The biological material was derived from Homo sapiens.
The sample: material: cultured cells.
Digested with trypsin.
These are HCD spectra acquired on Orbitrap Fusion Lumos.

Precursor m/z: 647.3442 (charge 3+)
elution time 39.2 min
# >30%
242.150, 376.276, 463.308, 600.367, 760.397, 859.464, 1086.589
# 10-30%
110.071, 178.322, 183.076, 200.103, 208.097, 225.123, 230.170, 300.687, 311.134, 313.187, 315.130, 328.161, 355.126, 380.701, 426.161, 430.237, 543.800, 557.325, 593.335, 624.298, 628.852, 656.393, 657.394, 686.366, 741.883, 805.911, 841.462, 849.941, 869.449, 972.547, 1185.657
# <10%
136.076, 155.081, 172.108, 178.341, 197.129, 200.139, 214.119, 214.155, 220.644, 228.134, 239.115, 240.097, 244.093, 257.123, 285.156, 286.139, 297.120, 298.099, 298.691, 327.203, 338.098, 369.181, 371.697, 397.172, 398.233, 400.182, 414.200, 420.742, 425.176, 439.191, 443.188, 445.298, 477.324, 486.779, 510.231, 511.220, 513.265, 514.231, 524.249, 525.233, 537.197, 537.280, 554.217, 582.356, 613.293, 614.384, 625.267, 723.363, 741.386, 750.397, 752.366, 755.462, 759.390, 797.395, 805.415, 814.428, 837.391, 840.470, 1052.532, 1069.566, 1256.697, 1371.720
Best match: LQAQQDAVNIVC[Carbamidomethyl]HSK[TMT6plex] (secure)
Formula: C79[13C]4H139N24[15N]O26S
Theoretical neutral mass: 1939.0148 Da
Precursor error: -2.1 ppm
Share of listed intensity explained: 74%
Source protein: 26S proteasome non-ATPase regulatory subunit 4 (PSMD4, P55036)
Position in protein: 26-40
Organism: Homo sapiens
Order taken from the database: L1-Q2
Peaks accounted for: imm H (110.071); int(QA-CO) (172.108); int(QA) (200.103); int(NI-CO) (200.139); int(VN) (214.119); a2 (214.155); b2-NH3 (225.123); int(NI) (228.134); whole tag (230.170); b2 (242.150); int(QD) (244.093); int(QQ) (257.123); int(AVN) (285.156); int(DAV) (286.139); int(C[Carbamidomethyl]H) (298.099); y3^2 (300.687); b3 (313.187); int(QDA) (315.130); int(VNI) (327.203); int(QAQ) (328.161); y4-H2O^2 (371.697); y1 (376.276); y4^2 (380.701); int(DAVN) (400.182); int(QDAV) (414.200); y5^2 (430.237); int(AQQD) (443.188); y2-H2O (445.298); y2 (463.308); y6^2 (486.779); y7^2 (543.800); y3-H2O (582.356); y8^2 (593.335); y3 (600.367); y9^2 (628.852); y10^2 (686.366); y11-H2O^2 (741.386); y11-NH3^2 (741.883); y11^2 (750.397); y4 (760.397); y12-H2O^2 (805.415); y12-NH3^2 (805.911); y12^2 (814.428); y5-H2O (841.462); y13^2 (849.941); y5 (859.464); y6 (972.547); y7-NH3 (1069.566); y7 (1086.589); y8 (1185.657); y9 (1256.697); y10 (1371.720)